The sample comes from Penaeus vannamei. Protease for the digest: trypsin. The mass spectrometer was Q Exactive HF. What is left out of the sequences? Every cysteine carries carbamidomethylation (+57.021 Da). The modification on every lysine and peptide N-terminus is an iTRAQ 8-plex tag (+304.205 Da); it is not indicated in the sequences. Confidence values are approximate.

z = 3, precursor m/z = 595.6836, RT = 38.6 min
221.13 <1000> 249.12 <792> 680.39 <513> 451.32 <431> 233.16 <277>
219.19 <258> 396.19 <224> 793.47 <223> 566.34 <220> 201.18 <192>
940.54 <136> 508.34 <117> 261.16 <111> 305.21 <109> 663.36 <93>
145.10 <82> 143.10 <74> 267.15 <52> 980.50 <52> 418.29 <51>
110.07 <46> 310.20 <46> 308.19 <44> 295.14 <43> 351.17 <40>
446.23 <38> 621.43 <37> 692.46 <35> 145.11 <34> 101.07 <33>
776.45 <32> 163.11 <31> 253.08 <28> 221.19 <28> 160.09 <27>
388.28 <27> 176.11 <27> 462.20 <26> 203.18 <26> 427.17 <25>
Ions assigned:
ion	m/z
y1	451.32
y2	508.34
cleaved tag	305.21
b7	980.50
b1	418.29
y3	621.43
y4	692.46
First choice: LAEM(ox)GSAIALGK
Chance of being right: 90%
Modified residues: oxidation on M4
Chemical formula: C64[13C]14H137N19[15N]2O23S
Theoretical neutral mass: 1784.0327 Da
Matched intensity: 15%
Cleavages seen: 6 of 11
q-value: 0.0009
Order not fixed by the main ion series: A2-A7